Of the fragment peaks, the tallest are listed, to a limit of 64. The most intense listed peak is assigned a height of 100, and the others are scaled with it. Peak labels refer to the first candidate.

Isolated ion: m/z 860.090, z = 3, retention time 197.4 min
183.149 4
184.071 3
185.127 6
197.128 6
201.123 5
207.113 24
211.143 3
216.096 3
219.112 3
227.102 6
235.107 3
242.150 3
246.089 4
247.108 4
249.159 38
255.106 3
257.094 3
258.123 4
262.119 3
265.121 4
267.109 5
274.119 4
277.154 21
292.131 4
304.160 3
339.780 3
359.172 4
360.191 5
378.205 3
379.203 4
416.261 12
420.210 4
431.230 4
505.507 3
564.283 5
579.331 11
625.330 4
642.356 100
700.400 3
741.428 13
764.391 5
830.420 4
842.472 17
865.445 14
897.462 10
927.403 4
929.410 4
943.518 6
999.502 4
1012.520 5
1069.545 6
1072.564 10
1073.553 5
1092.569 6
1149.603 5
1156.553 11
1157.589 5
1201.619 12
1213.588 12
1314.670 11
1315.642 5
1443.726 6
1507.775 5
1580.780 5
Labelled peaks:
416.26  y3 +IQR
642.36  y5 +PE
741.43  y6 +V
842.47  y7 +T
943.52  y8 +T
1072.56  y9 +E
1201.62  y10 +E
1314.67  y11 +L
1443.73  y12 +E
1580.78  y13 +H
277.15  b2 +LY
378.21  b3 +T
625.33  y5-NH3
360.19  b3-H2O
431.23  b4-H2O
249.16  a2
197.13  internal-VP
201.12  internal-TV
207.11  internal-AY-CO
227.10  internal-PE
235.11  internal-AY
242.15  internal-IQ
258.12  internal-AW
267.11  internal-HE
292.13  internal-YQ
359.17  internal-TAW
Sequence: LYTAWAYQHELEETTVPEIQR picked at isotope +1, likely, 80%; alternatively LYTAWAYQ[Deamidated]HELEETTVPEIQR, unlikely, 5%
The 1 Da shift has two readings: isotope or deamidation.
From protein: Pre-mRNA-splicing factor ATP-dependent RNA helicase DHX16 (DHX16, O60231); Protein's organism: Homo sapiens; Neutral mass: 2577.248 Da (M+1 peak)

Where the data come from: Sample source (organism): Homo sapiens. Recorded for this sample: method: SILAC spike-in standard, Q Exactive LC-MS/MS. Peptides were produced with trypsin as the protease. The fragments were produced by HCD.